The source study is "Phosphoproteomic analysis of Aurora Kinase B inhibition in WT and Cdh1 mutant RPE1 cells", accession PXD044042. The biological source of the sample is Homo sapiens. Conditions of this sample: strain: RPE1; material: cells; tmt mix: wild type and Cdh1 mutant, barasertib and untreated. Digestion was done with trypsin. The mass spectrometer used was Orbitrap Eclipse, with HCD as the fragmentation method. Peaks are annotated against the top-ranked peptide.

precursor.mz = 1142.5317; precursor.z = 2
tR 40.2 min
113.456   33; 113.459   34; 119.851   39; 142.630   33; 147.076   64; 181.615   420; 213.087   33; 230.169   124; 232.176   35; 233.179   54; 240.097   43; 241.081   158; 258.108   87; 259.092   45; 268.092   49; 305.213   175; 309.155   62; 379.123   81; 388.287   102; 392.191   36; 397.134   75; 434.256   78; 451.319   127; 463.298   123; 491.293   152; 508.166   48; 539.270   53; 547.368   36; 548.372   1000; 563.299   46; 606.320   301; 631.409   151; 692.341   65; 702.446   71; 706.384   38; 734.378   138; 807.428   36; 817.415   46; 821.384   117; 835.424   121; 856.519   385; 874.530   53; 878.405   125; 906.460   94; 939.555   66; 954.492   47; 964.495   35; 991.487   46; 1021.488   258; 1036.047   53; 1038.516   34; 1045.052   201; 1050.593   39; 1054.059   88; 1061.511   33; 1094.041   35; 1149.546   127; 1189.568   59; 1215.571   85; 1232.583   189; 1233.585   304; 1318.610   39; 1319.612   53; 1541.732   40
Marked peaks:
ion	m/z
y1 +K[+304.2071]	451.319
y2 +P	548.372
y6	954.492
b1 +[+304.2071]-W	491.293
b2 +D	606.320
b3 +Q	734.378
b4 +T	835.424
b5 +A	906.460
b6 +D	1021.488
b7 +Q	1149.546
y3-H3PO4	631.409
y4-H3PO4	702.446
y6-H3PO4	856.519
b4-H2O	817.415
b8-H3PO4	1232.583
a1	463.298
a3	706.384
a4	807.428
whole tag	305.213
Sequence: [+304.2071]-WDQTADQT[+79.9663]PGAT[+79.9663]PK[+304.2071] - 0.99
Formula: C81[13C]14H150N20[15N]4O36P2 | Calculated mass: 2283.0471 Da | Precursor error: +0.8 ppm | Intensity explained: 51% | Cleavages seen: 10 of 13 | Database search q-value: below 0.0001 | Neutral mass: 2283.049 Da